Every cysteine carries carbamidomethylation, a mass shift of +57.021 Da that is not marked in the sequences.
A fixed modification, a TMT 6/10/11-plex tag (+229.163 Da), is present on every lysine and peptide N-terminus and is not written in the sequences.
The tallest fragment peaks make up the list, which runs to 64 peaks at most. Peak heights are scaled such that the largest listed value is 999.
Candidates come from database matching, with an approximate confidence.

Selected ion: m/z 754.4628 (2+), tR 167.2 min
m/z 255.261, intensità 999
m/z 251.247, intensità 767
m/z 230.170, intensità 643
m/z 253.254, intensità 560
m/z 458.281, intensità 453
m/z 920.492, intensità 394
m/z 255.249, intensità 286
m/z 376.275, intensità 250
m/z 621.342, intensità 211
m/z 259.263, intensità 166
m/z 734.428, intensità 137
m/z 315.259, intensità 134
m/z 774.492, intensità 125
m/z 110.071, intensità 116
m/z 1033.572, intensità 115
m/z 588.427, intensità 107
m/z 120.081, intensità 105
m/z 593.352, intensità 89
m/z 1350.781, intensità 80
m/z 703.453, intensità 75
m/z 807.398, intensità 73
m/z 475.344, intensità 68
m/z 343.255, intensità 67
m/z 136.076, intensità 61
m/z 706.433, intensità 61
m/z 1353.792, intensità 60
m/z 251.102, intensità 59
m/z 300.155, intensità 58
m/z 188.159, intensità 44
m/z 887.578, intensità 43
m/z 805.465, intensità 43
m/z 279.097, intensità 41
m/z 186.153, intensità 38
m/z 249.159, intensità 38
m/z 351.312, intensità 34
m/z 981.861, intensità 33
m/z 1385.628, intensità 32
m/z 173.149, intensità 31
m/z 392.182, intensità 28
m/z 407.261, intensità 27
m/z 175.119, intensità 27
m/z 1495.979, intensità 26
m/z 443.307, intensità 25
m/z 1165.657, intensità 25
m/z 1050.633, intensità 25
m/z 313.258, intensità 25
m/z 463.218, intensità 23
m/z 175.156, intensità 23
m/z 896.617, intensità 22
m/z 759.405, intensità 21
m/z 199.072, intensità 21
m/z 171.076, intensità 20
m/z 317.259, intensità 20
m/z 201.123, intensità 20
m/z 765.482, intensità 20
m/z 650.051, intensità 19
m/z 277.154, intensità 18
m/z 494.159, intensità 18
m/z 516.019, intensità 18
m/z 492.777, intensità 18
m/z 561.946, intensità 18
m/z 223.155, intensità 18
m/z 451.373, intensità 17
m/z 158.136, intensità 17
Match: IDYIADLVK
ID confidence: secure, 99%
Modified residues: only the fixed ones
Calculated mass: 1506.9063 Da
Error: +3.1 ppm
Intensity explained: 45%
Cleavages seen: 8 of 8
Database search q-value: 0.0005
Protein match: Prefoldin 6 subunit (AM593_07439, A0A3R5Q1M5)
Location: 58-66
Assigned peaks: intact tag at 230.170, b2 at 458.281, b6 at 920.492, y1 at 376.275, b3 at 621.342, b4 at 734.428, a1 at 315.259, y5 at 774.492, b7 at 1033.572, y3 at 588.427, a3 at 593.352, y4 at 703.453, y2 at 475.344, b1 at 343.255, Imm-Y at 136.076, a4 at 706.433, IAD internal at 300.155, y6 at 887.578, b5 at 805.465, DYI internal at 392.182, y8 at 1165.657, y7 at 1050.633, DYIA internal at 463.218

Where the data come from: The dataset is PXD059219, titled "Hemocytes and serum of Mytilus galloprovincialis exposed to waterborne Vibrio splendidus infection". Sample organism: Mytilus galloprovincialis. Experimental condition: run type: fraction series; material: hemocytes; tmt mix: 5 control and 5 Vibrio splendidus infected pools; fraction: high pH fraction 6. Proteolysis was carried out with trypsin. The data come from LTQ Orbitrap Elite.